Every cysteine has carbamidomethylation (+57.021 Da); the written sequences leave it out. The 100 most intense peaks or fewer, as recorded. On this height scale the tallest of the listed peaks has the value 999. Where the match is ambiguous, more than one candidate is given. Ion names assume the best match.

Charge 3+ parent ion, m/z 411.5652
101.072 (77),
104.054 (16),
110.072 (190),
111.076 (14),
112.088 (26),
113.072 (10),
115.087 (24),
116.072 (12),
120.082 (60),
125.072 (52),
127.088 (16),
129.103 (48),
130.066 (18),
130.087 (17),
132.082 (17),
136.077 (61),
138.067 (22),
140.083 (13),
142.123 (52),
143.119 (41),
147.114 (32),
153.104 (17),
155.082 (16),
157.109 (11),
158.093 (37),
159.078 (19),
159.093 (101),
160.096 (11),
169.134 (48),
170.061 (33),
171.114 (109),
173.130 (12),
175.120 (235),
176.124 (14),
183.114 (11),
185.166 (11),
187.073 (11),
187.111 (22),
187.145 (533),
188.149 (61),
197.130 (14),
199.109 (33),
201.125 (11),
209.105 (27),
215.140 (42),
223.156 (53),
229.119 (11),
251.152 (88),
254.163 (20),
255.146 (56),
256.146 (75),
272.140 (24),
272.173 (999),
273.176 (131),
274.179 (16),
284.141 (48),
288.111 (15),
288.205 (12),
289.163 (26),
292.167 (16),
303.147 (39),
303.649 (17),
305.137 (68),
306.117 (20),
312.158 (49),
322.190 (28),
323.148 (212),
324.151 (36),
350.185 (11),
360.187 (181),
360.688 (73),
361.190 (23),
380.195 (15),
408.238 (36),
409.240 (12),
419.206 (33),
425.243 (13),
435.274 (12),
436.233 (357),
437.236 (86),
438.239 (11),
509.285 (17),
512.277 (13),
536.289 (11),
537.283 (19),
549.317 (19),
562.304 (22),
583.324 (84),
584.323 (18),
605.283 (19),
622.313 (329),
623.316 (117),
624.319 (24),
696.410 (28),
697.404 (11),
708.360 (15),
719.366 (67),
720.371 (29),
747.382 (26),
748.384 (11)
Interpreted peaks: 175.120 (y1 +R), 272.173 (y2 +P), 583.324 (y5 +PVD), 292.167 (y5++), 696.410 (y6 +L), 215.140 (b2 +TI), 537.283 (b5 +NAH), 157.109 (y1-H2O), 158.093 (y1-NH3), 254.163 (y2-H2O), 255.146 (y2-NH3), 197.130 (b2-H2O), 312.158 (b3-NH3), 187.145 (a2), 509.285 (a5), 209.105 (int(AH)), 223.156 (int(HL-CO)), 251.152 (int(HL)), 322.190 (int(AHL)), 323.148 (int(NAH)), 425.243 (int(LPVD)), 436.233 (int(INAH)), 110.072 (imm(H)), 112.088 (imm(R-NH3)), 111.076 (imm(H) M+1), 176.124 (y1 M+1), 188.149 (a2 M+1), 273.176 (y2 M+1), 274.179 (y2 M+2), 324.151 (int(NAH) M+1), 437.236 (int(INAH) M+1), 438.239 (int(INAH) M+2), 584.323 (y5 M+1)
Peptide: TINAHLPVDPR (very strong, 99%)
Mods: none
Chemical formula: C54H89N17O16
Mass error: +5.2 ppm
Backbone bonds with an ion: 5 of 10
Measured neutral mass: 1231.674 Da

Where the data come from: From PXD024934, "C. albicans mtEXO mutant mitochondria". Taxon: Candida albicans. Sample conditions: material: isolated mitochondria; extract: FASP trypsin digest. Protein cleavage by trypsin. Instrument and fragmentation method: LTQ Orbitrap Elite, HCD.